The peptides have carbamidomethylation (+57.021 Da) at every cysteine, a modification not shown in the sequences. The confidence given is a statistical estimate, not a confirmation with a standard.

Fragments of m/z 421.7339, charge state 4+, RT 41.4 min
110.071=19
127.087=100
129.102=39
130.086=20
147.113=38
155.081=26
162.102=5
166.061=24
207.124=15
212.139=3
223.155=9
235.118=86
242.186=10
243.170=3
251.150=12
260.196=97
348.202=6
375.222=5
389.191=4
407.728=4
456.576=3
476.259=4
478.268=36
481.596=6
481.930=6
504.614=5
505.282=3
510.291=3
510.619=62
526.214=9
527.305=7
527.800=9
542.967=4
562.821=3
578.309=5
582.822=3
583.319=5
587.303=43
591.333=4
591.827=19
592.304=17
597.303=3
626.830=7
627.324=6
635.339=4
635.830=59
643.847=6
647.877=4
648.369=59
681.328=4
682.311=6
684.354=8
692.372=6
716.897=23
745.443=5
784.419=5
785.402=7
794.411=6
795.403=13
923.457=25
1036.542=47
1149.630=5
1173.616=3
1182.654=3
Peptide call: GPPHLQ[+0.9840]IRPPSQDLK, probability 65% / GPPHLQIRPPSQ[+0.9840]DLK, probability 35%
Species: Homo sapiens; Neutral mass: 1682.906 Da
Ions assigned for the leading candidate: 110.071 -> immonium H; 127.087 -> a2; 129.102 -> y1-H2O; 130.086 -> y1-NH3; 147.113 -> y1; 155.081 -> b2; 207.124 -> internal-PH-CO; 223.155 -> internal-HL-CO; 235.118 -> internal-PH; 242.186 -> y2-H2O; 243.170 -> y2-NH3; 251.150 -> internal-HL; 260.196 -> y2; 348.202 -> internal-PHL; 375.222 -> y3; 389.191 -> b4; 478.268 -> y12+++; 510.619 -> y13+++; 527.305 -> y9++; 542.967 -> y14+++; 583.319 -> y10-NH3++; 591.827 -> y10++; 648.369 -> y11++; 716.897 -> y12++; 784.419 -> y7; 1182.654 -> y10

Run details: The origin of the sample is Homo sapiens. Proteins were proteolysed with trypsin. Note that fragmentation was by HCD.